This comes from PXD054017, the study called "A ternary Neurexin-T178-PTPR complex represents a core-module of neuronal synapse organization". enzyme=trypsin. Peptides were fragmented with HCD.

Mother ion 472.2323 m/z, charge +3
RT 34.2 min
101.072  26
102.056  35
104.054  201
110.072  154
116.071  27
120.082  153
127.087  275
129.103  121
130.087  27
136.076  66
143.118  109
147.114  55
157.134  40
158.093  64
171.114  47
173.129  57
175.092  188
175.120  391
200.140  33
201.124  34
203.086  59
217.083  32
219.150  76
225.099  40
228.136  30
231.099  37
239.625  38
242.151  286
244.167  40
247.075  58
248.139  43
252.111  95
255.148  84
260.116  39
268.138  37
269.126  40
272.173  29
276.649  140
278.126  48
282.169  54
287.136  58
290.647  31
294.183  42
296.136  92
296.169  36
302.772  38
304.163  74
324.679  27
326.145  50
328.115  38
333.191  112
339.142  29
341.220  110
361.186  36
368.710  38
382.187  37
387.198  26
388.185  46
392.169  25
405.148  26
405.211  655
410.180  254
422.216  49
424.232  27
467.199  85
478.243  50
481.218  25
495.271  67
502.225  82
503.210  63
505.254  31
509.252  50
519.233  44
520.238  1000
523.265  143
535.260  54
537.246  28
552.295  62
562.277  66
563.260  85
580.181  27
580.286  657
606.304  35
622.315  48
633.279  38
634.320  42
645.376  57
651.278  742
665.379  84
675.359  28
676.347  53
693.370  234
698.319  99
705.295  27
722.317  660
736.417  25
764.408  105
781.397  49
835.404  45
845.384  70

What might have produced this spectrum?
ASHNIGIAMDTER
Conf.: 99%
Close rivals: none found

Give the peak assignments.
102.056 [imm(E)], 104.054 [imm(M)], 110.072 [imm(H)], 143.118 [int IG-CO], 158.093 [y1-NH3], 171.114 [int IG], 175.092 [int AM-CO], 175.120 [y1], 200.140 [int NI-CO], 203.086 [int AM], 217.083 [int DT], 225.099 [int SH], 228.136 [int NI], 231.099 [int TE], 242.151 [int GIA], 247.075 [int MD], 252.111 [y4-NH3++], 278.126 [b3-H2O], 287.136 [y2-NH3], 290.647 [b6++], 296.136 [b3], 304.163 [y2], 326.145 [y5++], 339.142 [int SHN], 382.187 [a4], 387.198 [y3-H2O], 388.185 [y3-NH3], 392.169 [b4-H2O], 405.211 [y3], 410.180 [b4], 422.216 [int HNIG], 495.271 [a5], 502.225 [y4-H2O], 503.210 [y4-NH3], 505.254 [b5-H2O], 520.238 [y4], 523.265 [b5], 552.295 [a6], 562.277 [b6-H2O], 563.260 [b6-NH3], 580.286 [b6], 651.278 [y5], 665.379 [a7], 675.359 [b7-H2O], 676.347 [b7-NH3], 693.370 [b7], 705.295 [y6-NH3], 722.317 [y6], 736.417 [a8], 764.408 [b8], 835.404 [y7]